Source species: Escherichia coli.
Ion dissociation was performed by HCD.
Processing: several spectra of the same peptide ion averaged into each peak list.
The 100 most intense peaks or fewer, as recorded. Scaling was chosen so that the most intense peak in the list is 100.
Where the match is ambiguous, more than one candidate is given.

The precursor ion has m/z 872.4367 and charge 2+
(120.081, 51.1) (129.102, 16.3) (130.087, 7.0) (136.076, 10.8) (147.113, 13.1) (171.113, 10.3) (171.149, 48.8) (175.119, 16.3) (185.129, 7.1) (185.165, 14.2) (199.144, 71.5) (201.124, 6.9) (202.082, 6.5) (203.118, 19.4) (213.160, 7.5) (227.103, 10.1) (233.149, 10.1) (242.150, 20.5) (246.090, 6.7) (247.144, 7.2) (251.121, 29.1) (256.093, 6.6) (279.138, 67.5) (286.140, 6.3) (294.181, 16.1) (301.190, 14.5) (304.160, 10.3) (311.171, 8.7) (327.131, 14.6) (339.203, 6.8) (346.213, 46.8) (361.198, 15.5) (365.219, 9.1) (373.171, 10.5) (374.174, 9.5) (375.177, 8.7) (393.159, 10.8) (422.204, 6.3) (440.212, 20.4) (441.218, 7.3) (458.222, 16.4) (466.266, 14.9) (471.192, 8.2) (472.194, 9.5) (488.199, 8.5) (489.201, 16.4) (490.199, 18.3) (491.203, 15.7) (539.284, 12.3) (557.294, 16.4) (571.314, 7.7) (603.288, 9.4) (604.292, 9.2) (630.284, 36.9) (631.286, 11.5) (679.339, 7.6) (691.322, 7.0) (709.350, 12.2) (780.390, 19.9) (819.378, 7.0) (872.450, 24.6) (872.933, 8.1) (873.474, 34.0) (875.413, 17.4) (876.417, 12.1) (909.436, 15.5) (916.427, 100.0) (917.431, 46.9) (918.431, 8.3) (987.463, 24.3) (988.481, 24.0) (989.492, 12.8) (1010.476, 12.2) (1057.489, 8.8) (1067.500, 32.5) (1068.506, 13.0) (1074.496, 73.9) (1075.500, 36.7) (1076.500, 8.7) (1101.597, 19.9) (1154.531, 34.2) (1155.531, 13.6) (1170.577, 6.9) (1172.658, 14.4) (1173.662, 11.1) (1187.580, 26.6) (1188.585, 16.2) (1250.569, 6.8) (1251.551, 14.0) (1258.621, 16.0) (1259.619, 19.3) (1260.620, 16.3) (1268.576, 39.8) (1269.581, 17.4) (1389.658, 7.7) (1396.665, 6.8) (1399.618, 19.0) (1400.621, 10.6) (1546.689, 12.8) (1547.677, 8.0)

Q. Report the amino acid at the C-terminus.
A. The residue is arginine (R).

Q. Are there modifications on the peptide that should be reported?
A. None.

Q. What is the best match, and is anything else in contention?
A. LVDGTAISAPGGGSAEWR - near certain

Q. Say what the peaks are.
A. y1 175.119; a2 185.165; int GGS 202.082; b2 213.160; y2 361.198; int VDGT 373.171; b6-H2O 539.284; b6 557.294; y8 819.378; y9 916.427; y9 13C 917.431; y9 13C2 918.431; y10 987.463; y10 13C 988.481; y10 13C2 989.492; y11 1074.496; y11 13C 1075.500; y11 13C2 1076.500; y12 1187.580; y12 13C 1188.585; y13 1258.621; y13 13C 1259.619; y13 13C2 1260.620